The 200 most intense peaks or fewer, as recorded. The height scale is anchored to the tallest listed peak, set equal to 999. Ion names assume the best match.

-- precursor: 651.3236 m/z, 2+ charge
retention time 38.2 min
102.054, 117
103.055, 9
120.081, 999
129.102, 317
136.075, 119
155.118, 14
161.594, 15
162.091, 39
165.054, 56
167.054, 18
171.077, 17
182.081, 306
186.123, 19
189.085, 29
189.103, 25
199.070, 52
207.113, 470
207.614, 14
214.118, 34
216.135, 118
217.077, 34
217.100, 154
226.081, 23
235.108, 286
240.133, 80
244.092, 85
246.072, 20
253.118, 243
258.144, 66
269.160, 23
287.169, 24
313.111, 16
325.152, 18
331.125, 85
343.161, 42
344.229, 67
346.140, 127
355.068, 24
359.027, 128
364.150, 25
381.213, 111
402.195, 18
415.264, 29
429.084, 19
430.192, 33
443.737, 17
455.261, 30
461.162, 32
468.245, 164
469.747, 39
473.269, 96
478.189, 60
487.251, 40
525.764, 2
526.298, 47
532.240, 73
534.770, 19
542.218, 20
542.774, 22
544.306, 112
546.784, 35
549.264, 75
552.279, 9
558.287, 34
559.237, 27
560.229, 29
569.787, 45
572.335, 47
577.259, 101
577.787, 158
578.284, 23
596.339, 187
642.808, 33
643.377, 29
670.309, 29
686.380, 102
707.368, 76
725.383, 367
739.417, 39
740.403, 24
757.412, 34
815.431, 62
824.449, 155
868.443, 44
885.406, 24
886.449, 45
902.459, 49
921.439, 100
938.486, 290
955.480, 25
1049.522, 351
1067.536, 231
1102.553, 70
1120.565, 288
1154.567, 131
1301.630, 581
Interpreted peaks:
- y1, 182.081
- y2, 253.118
- y3, 381.213
- y4, 468.245
- y5, 596.339
- y6, 725.383
- y7, 824.449
- y8, 938.486
- y8^2, 469.747
- y9, 1067.536
- y10, 1154.567
- y10^2, 577.787
- b2, 235.108
- b3, 364.150
- b4, 478.189
- b5, 577.259
- b8, 921.439
- b9, 1049.522
- b10, 1120.565
- y6-H2O, 707.368
- y9-NH3^2, 525.764
- b2-H2O, 217.100
- b3-H2O, 346.140
- b4-NH3, 461.162
- b5-NH3, 560.229
- b10-H2O, 1102.553
- a2, 207.113
- a5, 549.264
- precursor-NH3^2, 642.808
- precursor, 1301.630
- NV-CO internal, 186.123
- NV internal, 214.118
- KS internal, 216.135
- EN-H2O internal, 226.081
- EK-H2O internal, 240.133
- EN internal, 244.092
- EK internal, 258.144
- SKA-H2O internal, 269.160
- SKA internal, 287.169
- SEN-H2O internal, 313.111
- ENV-H2O internal, 325.152
- SEN internal, 331.125
- ENV internal, 343.161
- KSK internal, 344.229
- KSKA internal, 415.264
- SENV internal, 430.192
- EKSK internal, 473.269
- immonium E, 102.054
- immonium F, 120.081
- immonium Y, 136.075
- y10^2 13C, 578.284
Putative peptide: FSENVEKSKAY
Certainty: secure
Modifications: none | Calculated monoisotopic mass: 1300.6299 Da | Precursor error: +2.1 ppm | Share of listed intensity explained: 79% | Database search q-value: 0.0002 | Protein match: Tudor domain-containing protein 7 (TDRD7, Q8NHU6) | Residues: 551-561 | Protein's organism: Homo sapiens | Measured neutral mass: 1300.633 Da

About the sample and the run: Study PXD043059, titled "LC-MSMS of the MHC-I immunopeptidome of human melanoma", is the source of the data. Sample: Homo sapiens. Sample details: extract: MHC class I immunoprecipitated peptides. No protease digestion was performed before the peptides were measured. What were the spectra measured on? orbitrap.